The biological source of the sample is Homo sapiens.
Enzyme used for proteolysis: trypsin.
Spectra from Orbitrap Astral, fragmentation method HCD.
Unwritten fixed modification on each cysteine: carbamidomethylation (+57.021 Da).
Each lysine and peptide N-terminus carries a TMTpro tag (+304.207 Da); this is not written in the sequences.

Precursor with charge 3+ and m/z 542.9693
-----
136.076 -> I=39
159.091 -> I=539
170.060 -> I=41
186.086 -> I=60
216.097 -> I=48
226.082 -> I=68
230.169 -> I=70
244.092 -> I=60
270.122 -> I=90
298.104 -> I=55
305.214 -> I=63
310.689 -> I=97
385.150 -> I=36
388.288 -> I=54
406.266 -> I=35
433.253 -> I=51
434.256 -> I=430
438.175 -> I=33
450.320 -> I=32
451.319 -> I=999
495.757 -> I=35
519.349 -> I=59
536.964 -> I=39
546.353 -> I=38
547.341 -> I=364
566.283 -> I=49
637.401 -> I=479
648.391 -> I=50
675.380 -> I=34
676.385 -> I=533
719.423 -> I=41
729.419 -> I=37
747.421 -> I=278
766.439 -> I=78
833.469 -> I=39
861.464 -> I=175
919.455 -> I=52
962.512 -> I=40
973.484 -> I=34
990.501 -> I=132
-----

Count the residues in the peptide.
Peptide length = 8 residues.

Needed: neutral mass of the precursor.
Applying (m/z − 1.00728) × 3 yields 1625.886 Da.

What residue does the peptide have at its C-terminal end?
K, that is, lysine.

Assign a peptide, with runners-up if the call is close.
  EIEANEWK [0.99]

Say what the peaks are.
y1 (451.319) | y2 (637.401) | y3 (766.439) | b1 (434.256) | b2 (547.341) | b3 (676.385) | b4 (747.421) | b5 (861.464) | b6 (990.501) | y2-NH3++ (310.689) | b6-NH3 (973.484) | a1 (406.266) | a2 (519.349) | a3 (648.391) | a4 (719.423) | a5 (833.469) | a6 (962.512) | p-H2O+++ (536.964) | int(AN) (186.086) | int(NE-CO) (216.097) | int(NE-H2O) (226.082) | int(NE) (244.092) | Imm-W (159.091) | intact tag (305.214)

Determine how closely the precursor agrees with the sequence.
Since the calculated m/z is 542.9709, the error works out to -3.0 ppm.

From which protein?
Transforming acidic coiled-coil-containing protein 1 (TACC1, O75410), residues 618 to 625.

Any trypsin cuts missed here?
No missed cleavages.

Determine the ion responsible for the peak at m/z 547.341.
The peak at m/z 547.341 is the ion b2, which here means the first 2 residues (EI), charge 1+.